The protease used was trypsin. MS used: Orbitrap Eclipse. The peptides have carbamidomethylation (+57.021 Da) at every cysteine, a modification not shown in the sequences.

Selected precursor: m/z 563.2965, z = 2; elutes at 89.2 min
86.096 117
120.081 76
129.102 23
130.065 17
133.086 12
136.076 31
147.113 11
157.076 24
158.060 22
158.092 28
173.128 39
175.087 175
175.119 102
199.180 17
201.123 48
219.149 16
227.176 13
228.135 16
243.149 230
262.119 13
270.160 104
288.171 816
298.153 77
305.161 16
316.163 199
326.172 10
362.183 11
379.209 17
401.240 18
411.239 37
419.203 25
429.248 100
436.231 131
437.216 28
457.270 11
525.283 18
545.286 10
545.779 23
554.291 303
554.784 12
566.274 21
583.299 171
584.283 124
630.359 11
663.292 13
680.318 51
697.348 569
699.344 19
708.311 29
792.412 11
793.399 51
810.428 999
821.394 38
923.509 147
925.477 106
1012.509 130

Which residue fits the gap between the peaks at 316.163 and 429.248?
They sit 113.085 apart, and that matches leucine or isoleucine (L/I) (residue mass 113.084).

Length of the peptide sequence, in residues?
A total of 9 residues.

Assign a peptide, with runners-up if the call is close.
W[Oxidation]LLNFGGFR (confidence 0.90)

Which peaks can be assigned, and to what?
86.096 (imm. L/I); 120.081 (imm. F); 158.092 (y1-NH3); 175.087 (a1); 175.119 (y1); 199.180 (internal LL-CO); 227.176 (internal LL); 228.135 (internal LN); 262.119 (internal NF); 288.171 (a2); 298.153 (b2-H2O); 305.161 (y2-NH3); 316.163 (b2); 362.183 (y3-NH3); 379.209 (y3); 411.239 (b3-H2O); 419.203 (y4-NH3); 429.248 (b3); 436.231 (y4); 525.283 (b4-H2O); 554.291 (p-H2O++); 554.784 (p-NH3++); 566.274 (y5-NH3); 583.299 (y5); 680.318 (y6-NH3); 697.348 (y6); 793.399 (y7-NH3); 810.428 (y7); 923.509 (y8)

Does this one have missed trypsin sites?
Zero.

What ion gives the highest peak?
The peak at m/z 810.428 comes from y7, that is, the last 7 residues (LNFGGFR), charge 1+.

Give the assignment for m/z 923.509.
Ion: y8. m/z: 923.509. Corresponds to the last 8 residues (LLNFGGFR), charge 1+.